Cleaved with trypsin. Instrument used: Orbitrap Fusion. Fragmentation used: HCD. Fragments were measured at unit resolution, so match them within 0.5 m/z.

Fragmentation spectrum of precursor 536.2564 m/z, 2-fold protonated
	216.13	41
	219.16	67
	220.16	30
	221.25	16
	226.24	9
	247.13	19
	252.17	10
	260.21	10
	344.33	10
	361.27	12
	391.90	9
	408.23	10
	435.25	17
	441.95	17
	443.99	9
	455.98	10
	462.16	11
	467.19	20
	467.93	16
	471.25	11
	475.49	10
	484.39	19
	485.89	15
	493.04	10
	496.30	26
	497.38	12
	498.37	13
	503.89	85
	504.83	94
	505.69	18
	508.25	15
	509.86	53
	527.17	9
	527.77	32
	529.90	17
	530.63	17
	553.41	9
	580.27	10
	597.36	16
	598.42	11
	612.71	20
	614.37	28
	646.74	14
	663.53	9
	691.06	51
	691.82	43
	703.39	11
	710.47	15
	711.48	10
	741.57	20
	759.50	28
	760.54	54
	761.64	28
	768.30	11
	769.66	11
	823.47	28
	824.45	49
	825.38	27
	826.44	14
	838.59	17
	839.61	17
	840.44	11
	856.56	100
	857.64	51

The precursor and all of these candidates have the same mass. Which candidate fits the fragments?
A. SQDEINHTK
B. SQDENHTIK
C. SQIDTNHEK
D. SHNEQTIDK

The answer is B, SQDENHTIK. A count of matched b and y ions gives 6 for A, 9 for B, 5 for C and 2 for D.

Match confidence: 0.99
What each peak is:
y2	260.21
y3	361.27
y4	498.37
y6	741.57
y7	856.56
y8 2+	493.04
b2	216.13
y3-NH3	344.33
y7 13C	857.64